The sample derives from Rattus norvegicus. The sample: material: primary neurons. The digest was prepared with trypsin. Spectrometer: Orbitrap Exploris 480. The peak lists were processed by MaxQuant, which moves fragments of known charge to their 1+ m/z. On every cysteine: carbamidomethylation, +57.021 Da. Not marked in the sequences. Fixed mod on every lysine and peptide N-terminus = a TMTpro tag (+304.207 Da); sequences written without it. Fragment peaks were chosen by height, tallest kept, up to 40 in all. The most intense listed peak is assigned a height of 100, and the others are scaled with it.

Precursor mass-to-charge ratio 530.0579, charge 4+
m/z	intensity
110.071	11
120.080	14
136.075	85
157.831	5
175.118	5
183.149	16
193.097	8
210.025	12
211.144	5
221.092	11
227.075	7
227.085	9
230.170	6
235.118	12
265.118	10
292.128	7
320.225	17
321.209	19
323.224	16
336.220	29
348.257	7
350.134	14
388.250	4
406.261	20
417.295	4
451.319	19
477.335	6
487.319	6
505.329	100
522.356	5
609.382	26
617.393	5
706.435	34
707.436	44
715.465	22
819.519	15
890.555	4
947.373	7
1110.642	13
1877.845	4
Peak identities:
505.329 b2+
136.075 Imm-Y
706.435 y6+
609.382 y5+
715.465 b4+
406.261 b1+
183.149 PI-CO internal
819.519 y7+
350.134 YEG internal
1110.642 y10+
235.118 PH internal
110.071 Imm-H
221.092 GY internal
193.097 GY-CO internal
292.128 GYA internal
477.335 a2+
487.319 b2-H2O+
175.118 y1+
211.144 PI internal
890.555 y8+
Proposed peptide: TVPIYEGYALPHAILR, 99%
Modifications: only the fixed ones | Molecular formula: C94[13C]7H158N22[15N]2O25 | Calculated monoisotopic mass: 2116.2006 Da | Bond coverage: 9 of 15 | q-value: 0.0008 | Precursor neutral mass: 2116.202 Da | Order not shown by the fragments: P3-I4, Y5-E6, G7-Y8, H12-L15